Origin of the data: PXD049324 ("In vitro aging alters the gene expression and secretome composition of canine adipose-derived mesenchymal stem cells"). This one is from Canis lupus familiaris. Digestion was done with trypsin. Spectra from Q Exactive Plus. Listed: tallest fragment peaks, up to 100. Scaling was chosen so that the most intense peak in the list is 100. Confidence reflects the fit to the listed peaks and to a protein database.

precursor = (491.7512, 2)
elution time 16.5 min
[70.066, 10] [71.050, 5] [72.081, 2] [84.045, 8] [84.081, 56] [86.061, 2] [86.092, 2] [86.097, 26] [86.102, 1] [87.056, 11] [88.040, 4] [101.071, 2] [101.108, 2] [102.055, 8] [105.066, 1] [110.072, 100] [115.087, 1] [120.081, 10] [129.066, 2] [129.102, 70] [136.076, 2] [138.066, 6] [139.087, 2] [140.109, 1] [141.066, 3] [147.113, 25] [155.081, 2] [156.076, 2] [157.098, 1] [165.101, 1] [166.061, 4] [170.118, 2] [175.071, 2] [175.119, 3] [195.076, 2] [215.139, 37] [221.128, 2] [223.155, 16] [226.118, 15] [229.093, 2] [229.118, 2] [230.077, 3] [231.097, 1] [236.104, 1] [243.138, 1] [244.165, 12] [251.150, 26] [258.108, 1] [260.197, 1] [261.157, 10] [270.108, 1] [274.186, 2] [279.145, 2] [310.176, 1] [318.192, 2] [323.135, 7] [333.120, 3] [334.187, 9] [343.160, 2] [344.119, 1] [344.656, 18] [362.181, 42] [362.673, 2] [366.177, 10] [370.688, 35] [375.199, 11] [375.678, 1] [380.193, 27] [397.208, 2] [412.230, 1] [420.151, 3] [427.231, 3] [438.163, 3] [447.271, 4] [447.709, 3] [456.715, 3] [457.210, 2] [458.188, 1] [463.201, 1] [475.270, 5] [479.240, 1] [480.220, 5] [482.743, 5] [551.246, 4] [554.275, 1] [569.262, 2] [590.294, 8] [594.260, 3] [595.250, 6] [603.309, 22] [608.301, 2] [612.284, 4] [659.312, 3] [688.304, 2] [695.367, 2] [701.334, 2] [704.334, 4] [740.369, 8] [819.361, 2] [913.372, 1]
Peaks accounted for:
84.045: Imm-E-H2O
84.081: Imm-K-NH3
86.097: Imm-L/I
87.056: Imm-N
88.040: Imm-D
101.108: Imm-K
102.055: a1
110.072: Imm-H
129.102: y1-H2O
147.113: y1
215.139: a2
223.155: int(LH-CO)
229.093: int(NN)
229.118: int(LD)
230.077: int(DN)
251.150: int(LH)
261.157: y2
343.160: int(LDN)
344.119: int(DNN)
362.181: b3-H2O
366.177: int(HLD)
370.688: y6^2+
375.199: y3
380.193: b3
427.231: y7^2+
475.270: b4-H2O
480.220: int(HLDN)
482.743: parent-H2O^2+
590.294: b5-H2O
603.309: y5
608.301: b5
704.334: b6-H2O
740.369: y6
819.361: b7-NH3
Top candidate: ELHLDNNK
Confidence: very high, 99%
Mods: none; Calculated mass: 981.4880 Da; Precursor mass error: -0.1 ppm; Share of listed intensity explained: 74%; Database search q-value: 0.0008